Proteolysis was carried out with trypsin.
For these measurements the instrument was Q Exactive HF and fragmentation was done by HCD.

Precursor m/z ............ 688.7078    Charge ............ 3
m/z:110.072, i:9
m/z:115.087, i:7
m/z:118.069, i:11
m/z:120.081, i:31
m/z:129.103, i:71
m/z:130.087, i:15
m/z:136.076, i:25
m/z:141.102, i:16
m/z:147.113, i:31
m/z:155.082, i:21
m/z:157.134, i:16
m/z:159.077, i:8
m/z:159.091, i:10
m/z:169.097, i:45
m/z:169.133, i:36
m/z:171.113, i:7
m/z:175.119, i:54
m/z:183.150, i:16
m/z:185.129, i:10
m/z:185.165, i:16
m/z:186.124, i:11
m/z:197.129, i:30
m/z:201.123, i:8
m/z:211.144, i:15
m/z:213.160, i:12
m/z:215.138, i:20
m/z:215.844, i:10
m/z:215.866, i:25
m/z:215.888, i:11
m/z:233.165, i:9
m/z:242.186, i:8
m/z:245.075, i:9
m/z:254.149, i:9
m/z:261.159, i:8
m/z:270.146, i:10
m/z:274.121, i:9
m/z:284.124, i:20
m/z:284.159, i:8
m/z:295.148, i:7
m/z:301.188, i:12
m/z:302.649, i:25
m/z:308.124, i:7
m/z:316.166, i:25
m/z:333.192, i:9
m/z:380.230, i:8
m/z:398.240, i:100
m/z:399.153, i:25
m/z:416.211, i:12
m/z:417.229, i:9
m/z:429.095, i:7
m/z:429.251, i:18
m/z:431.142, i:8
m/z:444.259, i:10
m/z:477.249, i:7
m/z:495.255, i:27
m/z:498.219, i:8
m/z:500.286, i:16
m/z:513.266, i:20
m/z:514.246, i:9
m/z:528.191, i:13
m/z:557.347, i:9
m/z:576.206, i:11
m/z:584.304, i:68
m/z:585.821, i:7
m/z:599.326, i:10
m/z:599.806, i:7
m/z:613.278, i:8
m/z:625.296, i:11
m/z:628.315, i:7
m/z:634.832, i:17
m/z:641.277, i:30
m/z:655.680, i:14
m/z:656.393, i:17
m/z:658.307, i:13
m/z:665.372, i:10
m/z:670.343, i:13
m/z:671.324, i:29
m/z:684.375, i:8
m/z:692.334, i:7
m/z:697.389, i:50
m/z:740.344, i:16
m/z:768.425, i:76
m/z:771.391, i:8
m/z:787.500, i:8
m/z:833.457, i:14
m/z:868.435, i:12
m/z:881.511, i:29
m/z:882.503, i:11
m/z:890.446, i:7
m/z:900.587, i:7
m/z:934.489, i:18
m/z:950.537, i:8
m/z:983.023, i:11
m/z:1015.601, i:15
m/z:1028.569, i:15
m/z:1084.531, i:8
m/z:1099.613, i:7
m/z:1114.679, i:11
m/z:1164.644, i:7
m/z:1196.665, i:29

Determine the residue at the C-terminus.
That is lysine (K).

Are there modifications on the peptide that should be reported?
Yes. Reportable: formylation on S16.

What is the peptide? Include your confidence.
1. VPGEDELKPAFLAIAS[Formyl]PPGK [probable]

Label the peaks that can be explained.
| m/z | ion |
|---|---|
| 147.113 | y1 |
| 301.188 | y3 |
| 398.240 | y4 |
| 513.266 | y5 |
| 584.304 | y6 |
| 697.389 | y7 |
| 768.425 | y8 |
| 881.511 | y9 |
| 1028.569 | y10 |
| 1099.613 | y11 |
| 1196.665 | y12 |
| 934.489 | y18^2+ |
| 983.023 | y19^2+ |
| 655.680 | y19^3+ |
| 197.129 | b2 |
| 254.149 | b3 |
| 498.219 | b5 |
| 740.344 | b7 |
| 868.435 | b8 |
| 129.103 | y1-18 |
| 130.087 | y1-17 |
| 186.124 | y2-18 |
| 284.159 | y3-17 |
| 380.230 | y4-18 |
| 495.255 | y5-18 |
| 169.133 | a2 |
| 284.124 | internal PGE |
| 316.166 | internal PAF |
| 399.153 | internal PGED |
| 429.251 | internal PAFL |
| 431.142 | internal GEDE |
| 444.259 | internal KPAF |
| 500.286 | internal PAFLA |
| 528.191 | internal PGEDE |
| 641.277 | internal PGEDEL |
| 120.081 | imm F |